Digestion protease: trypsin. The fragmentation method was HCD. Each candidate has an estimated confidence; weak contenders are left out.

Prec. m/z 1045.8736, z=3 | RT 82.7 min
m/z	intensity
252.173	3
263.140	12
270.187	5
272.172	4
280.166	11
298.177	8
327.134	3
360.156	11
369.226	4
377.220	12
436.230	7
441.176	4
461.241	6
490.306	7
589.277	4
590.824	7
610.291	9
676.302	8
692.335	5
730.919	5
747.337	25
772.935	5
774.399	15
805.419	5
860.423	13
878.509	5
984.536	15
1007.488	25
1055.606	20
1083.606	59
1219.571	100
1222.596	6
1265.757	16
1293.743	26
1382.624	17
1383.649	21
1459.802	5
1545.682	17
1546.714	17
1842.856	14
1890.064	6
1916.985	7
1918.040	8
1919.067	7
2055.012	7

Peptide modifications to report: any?
No, none to report.

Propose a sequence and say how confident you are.
LRPFMEPIVPLPSIYYPDFIASNQGDR
Reliability: 0.99

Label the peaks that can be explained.
1219.571 -> y11 | 1083.606 -> b9 | 1293.743 -> b11 | 1007.488 -> y9 | 747.337 -> y7 | 1055.606 -> a9 | 1382.624 -> y12 | 1545.682 -> y13 | 774.399 -> b6 | 984.536 -> b8 | 1842.856 -> y16 | 860.423 -> y8 | 360.156 -> int(PDF) | 280.166 -> int(LPS-18) | 610.291 -> y11^2 | 676.302 -> y6 | 298.177 -> int(LPS) | 590.824 -> b10^2 | 436.230 -> b7^2 | 461.241 -> int(PSIY) | 1459.802 -> b13-18 | 589.277 -> y5 | 327.134 -> int(YY)

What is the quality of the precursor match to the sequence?
The expected m/z is 1045.8706, making the error +2.9 ppm.

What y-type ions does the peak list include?
y5, y6, y7, y8, y9, y11, y12, y13 and y16.

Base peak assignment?
m/z 1219.571: y11, the last 11 residues (PDFIASNQGDR), charge 1+.

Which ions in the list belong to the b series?
b6, b7, b8, b9, b10 and b11.